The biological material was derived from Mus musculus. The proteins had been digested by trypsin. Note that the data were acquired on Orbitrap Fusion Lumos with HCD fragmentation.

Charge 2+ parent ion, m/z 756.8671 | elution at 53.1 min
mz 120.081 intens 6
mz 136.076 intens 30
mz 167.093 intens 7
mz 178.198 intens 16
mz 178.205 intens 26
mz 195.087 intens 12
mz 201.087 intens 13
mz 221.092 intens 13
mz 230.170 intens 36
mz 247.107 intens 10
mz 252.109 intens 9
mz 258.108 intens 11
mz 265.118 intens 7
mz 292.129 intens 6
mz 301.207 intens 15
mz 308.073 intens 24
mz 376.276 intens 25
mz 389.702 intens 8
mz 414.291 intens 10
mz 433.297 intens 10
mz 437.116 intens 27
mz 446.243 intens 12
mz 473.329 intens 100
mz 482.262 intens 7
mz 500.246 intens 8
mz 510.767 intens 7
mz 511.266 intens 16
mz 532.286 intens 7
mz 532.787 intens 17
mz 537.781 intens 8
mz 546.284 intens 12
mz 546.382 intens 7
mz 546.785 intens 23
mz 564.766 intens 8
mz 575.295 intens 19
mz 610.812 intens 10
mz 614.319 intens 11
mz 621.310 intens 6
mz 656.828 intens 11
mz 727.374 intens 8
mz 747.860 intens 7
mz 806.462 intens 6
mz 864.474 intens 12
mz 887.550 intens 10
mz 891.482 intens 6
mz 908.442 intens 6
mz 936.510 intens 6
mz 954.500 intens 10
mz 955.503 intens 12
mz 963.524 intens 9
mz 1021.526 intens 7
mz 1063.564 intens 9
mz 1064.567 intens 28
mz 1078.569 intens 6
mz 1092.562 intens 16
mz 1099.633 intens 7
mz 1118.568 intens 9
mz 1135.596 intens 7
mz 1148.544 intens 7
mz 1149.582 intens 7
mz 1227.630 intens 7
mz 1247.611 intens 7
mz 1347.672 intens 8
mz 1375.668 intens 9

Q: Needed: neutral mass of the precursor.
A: The calculation (m/z − 1.00728) × 2 returns 1511.720 Da.

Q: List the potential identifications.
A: M[Oxidation]C[Carbamidomethyl]EIVFEDPK[TMT6plex]
Estimated probability: 99%
Could also be: none

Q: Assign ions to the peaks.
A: 376.28 (y1) | 473.33 (y2) | 864.47 (y5) | 308.07 (b2) | 437.12 (b3) | 1347.67 (y9-H2O) | 747.86 (p-H2O++) | 120.08 (imm. F) | 230.17 (intact tag)

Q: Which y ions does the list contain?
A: y1, y2 and y5.

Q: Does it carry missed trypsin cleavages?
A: It has none.

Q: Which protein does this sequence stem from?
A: Bifunctional glutamate/proline--tRNA ligase (Eprs1, Q8CGC7), residues 1251 to 1260.